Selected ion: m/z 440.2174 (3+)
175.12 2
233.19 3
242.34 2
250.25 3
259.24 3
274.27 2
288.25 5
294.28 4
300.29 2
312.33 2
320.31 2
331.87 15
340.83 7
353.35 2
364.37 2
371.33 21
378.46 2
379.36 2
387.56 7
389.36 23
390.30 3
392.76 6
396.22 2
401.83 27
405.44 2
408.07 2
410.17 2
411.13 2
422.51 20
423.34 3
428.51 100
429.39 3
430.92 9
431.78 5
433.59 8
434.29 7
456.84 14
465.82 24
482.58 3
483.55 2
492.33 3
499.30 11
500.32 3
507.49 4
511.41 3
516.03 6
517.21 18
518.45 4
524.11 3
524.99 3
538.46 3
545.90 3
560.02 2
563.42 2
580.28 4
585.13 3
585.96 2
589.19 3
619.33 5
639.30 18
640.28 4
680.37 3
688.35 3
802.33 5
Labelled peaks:
175.12 → y(1)
288.25 → y(2)
389.36 → y(3)
517.21 → y(4)
680.37 → y(5)
340.83 → y(5) 2+
639.30 → b(6)
802.33 → b(7)
401.83 → b(7) 2+
465.82 → b(8) 2+
371.33 → y(3)-H2O
499.30 → y(4)-H2O
331.87 → y(5)-H2O 2+
456.84 → b(8)-H2O 2+
390.30 → y(3) iso1
640.28 → b(6) iso1
Likeliest peptide: DHGLTDYQTIR
Confidence: 99%
Modified residues: none
Chemical formula: C56H87N17O20
Share of listed intensity explained: 42%
Bond coverage: 5 of 10

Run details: The sample under study is from Magallana gigas. Recorded for this sample: material: gill mitochondria; extract: phosphoprotein-enriched mitochondrial proteins. Cleavage enzyme: trypsin. Fragment m/z values are accurate only to about 0.5.